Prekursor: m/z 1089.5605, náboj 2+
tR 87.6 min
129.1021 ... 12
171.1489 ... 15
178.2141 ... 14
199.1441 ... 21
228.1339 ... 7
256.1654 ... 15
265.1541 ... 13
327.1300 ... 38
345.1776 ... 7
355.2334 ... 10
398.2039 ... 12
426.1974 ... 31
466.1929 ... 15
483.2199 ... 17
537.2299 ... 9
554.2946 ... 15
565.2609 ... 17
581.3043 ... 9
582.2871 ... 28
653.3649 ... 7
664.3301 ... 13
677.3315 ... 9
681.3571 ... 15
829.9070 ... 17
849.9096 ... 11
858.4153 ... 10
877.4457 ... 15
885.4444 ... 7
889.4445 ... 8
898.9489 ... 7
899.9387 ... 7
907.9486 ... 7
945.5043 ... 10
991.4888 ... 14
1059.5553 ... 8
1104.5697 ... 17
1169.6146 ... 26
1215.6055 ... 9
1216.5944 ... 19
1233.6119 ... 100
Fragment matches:
265.1541,y2
945.5043,y9
345.1776,b4
677.3315,b7
877.4457,b9
991.4888,b10
1104.5697,b11
1233.6119,b12
829.9070,b16²⁺
858.4153,b17²⁺
907.9486,b18²⁺
1169.6146,y11-H2O
1215.6055,b12-H2O
1216.5944,b12-NH3
849.9096,b17-NH3²⁺
898.9489,b18-H2O²⁺
171.1489,internal VV-CO
199.1441,internal VV
228.1339,internal LN
256.1654,internal VGV
327.1300,internal PDN
355.2334,internal VGVV
426.1974,internal PDNV
483.2199,internal PDNVG
582.2871,internal PDNVGV
Matches:
* SSGLKGM[Oxidation]SLNLEPDNVGVVVF: confident
Formula: C95H156N24O32S
Mass error: +1.2 ppm
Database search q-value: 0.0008
Source protein: ATP synthase F(1) complex subunit alpha, mitochondrial (ATP5F1A, P25705)
Protein positions: 99-119
Species: Homo sapiens
Precursor neutral mass: 2177.106 Da
Residues whose order the peaks leave open: S1-L4, K5-M7, S8-L9, P13-V16, V20-F21

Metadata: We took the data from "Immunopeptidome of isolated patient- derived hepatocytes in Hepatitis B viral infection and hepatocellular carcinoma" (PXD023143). The biological material was derived from Homo sapiens. Experimental condition: extract: HLA-I bound peptides (immunoprecipitation). Prep note: protease digestion skipped. Run on Orbitrap Fusion Lumos, fragmented with HCD.